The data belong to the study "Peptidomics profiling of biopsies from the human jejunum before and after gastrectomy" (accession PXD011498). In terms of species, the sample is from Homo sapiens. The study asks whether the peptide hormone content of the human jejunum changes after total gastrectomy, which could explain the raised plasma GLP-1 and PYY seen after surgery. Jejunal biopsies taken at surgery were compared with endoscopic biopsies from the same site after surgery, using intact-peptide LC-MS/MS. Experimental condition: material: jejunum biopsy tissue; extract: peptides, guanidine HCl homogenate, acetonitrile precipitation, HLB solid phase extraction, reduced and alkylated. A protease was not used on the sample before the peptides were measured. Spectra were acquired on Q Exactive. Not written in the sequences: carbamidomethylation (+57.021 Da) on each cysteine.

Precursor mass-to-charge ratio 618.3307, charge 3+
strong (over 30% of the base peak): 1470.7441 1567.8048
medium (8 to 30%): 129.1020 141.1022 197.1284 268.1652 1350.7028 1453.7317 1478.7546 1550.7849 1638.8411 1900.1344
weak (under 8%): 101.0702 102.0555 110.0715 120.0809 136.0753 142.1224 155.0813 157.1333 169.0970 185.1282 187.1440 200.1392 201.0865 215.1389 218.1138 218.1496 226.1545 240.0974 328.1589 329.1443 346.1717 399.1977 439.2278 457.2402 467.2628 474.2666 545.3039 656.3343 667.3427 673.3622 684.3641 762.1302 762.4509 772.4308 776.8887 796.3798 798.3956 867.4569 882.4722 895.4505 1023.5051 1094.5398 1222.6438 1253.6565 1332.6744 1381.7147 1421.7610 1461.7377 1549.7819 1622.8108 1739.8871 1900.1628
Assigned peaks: y2 218.1138, y3 346.1717, y4 474.2666, y5 545.3039, y6 673.3622, y7 772.4308, y14 1470.7441, y15 1567.8048, y16 1638.8411, y17 1739.8871, b2 215.1389, b17^2+ 882.4722, y2-NH3 201.0865, y3-H2O 328.1589, y3-NH3 329.1443, y4-NH3 457.2402, y6-NH3 656.3343, y14-NH3 1453.7317, y15-H2O 1549.7819, y15-NH3 1550.7849, b2-H2O 197.1284, b3-H2O 268.1652, a2 187.1440, int AP-CO 141.1022, int PG 155.0813, int AP 169.0970, int AK 200.1392, int PPGSK 467.2628, Q immonium 101.0702, E immonium 102.0555
Best match: LTAPPGSKEAEVQAKQQA
Confidence: 99%
Other possibilities: none
Chemical formula: C79H133N23O28; Monoisotopic mass: 1851.9690 Da; Bonds covered: 11 of 17; Protein: Adapter SH3BGRL (SH3BGRL, O75368); Taxon: Homo sapiens; Order not fixed by the main ion series: P5-E11